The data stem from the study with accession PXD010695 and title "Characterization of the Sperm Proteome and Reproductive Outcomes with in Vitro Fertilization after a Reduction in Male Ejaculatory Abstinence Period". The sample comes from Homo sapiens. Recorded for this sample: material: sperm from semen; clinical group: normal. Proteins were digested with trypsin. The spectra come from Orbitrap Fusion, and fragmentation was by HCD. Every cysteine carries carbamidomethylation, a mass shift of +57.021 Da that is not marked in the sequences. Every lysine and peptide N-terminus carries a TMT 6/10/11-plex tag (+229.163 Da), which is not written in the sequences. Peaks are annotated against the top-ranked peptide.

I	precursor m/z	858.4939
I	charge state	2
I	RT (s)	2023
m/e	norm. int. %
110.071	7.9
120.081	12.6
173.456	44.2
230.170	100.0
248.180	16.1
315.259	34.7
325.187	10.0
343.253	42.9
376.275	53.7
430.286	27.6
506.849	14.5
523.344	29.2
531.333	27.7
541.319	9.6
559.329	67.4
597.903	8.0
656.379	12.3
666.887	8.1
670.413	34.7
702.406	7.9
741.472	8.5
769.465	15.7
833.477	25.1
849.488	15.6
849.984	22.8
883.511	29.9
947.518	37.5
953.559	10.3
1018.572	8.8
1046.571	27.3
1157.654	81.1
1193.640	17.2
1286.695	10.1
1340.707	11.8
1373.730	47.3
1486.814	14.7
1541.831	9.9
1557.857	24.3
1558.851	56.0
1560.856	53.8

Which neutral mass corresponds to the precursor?
By the relation M = (m/z − 1.00728) × 2, M is 1714.973 Da.

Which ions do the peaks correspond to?
376.275 -> y1 | 523.344 -> y2 | 670.413 -> y3 | 833.477 -> y4 | 947.518 -> y5 | 1157.654 -> y7 | 1286.695 -> y8 | 1373.730 -> y9 | 343.253 -> b1 | 430.286 -> b2 | 559.329 -> b3 | 656.379 -> b4 | 769.465 -> b5 | 883.511 -> b6 | 1046.571 -> b7 | 1193.640 -> b8 | 1340.707 -> b9 | 541.319 -> b3-H2O | 315.259 -> a1 | 531.333 -> a3 | 741.472 -> a5 | 1018.572 -> a7 | 849.488 -> parent-H2O²⁺ | 849.984 -> parent-NH3²⁺ | 325.187 -> int. PIN | 120.081 -> immonium F | 230.170 -> whole tag

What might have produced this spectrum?
ISEPINYFFK
Confidence in the match: 99%

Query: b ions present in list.
b1, b2, b3, b4, b5, b6, b7, b8 and b9.